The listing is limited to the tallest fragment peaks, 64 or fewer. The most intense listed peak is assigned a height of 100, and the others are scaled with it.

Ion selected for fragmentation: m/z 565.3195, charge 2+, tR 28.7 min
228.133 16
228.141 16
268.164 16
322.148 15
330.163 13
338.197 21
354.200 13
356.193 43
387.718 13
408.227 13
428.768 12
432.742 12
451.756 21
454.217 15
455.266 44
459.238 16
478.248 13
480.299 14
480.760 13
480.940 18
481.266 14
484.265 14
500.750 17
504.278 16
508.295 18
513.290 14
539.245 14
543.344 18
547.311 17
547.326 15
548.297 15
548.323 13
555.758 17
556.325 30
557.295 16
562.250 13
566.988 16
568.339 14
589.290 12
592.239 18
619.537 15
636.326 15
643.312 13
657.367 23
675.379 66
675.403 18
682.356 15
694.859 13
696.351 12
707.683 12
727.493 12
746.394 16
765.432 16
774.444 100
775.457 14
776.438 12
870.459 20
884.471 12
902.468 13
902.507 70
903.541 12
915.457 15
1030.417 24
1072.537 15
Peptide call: NLQVQSLATR
How sure: high, 98%
Precursor mass error: -0.6 ppm | Explained intensity: 39% | Bonds covered: 5 of 9 | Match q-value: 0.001 | Source protein: PRG3 protein (PRG3, A4IFV9) | Location: 138-147 | Measured neutral mass: 1128.624 Da | Order taken from the database: S6-R10
Peaks accounted for:
228.133 16 b2
228.141 16 unassigned
268.164 16 unassigned
322.148 15 unassigned
330.163 13 unassigned
338.197 21 y6++
354.200 13 unassigned
356.193 43 b3
387.718 13 unassigned
408.227 13 unassigned
428.768 12 unassigned
432.742 12 unassigned
451.756 21 y8++
454.217 15 unassigned
455.266 44 b4
459.238 16 unassigned
478.248 13 unassigned
480.299 14 unassigned
480.760 13 unassigned
480.940 18 unassigned
481.266 14 unassigned
484.265 14 unassigned
500.750 17 unassigned
504.278 16 unassigned
508.295 18 y9++
513.290 14 unassigned
539.245 14 unassigned
543.344 18 unassigned
547.311 17 unassigned
547.326 15 y5
548.297 15 unassigned
548.323 13 unassigned
555.758 17 unassigned
556.325 30 precursor-H2O++
557.295 16 unassigned
562.250 13 unassigned
566.988 16 unassigned
568.339 14 unassigned
589.290 12 unassigned
592.239 18 unassigned
619.537 15 unassigned
636.326 15 unassigned
643.312 13 unassigned
657.367 23 y6-H2O
675.379 66 y6
675.403 18 unassigned
682.356 15 unassigned
694.859 13 unassigned
696.351 12 unassigned
707.683 12 unassigned
727.493 12 unassigned
746.394 16 unassigned
765.432 16 b7-H2O
774.444 100 y7
775.457 14 unassigned
776.438 12 unassigned
870.459 20 unassigned
884.471 12 unassigned
902.468 13 unassigned
902.507 70 y8
903.541 12 unassigned
915.457 15 unassigned
1030.417 24 unassigned
1072.537 15 unassigned

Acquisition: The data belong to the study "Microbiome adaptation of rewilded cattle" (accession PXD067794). Sampled organism(s): Bos taurus. Experimental condition: material: feces; setting: rewilded free-ranging herd, forest and coastal foraging; extract: microbial cell protein, in-gel tryptic digest. Protein cleavage by trypsin. MS used: timsTOF Pro.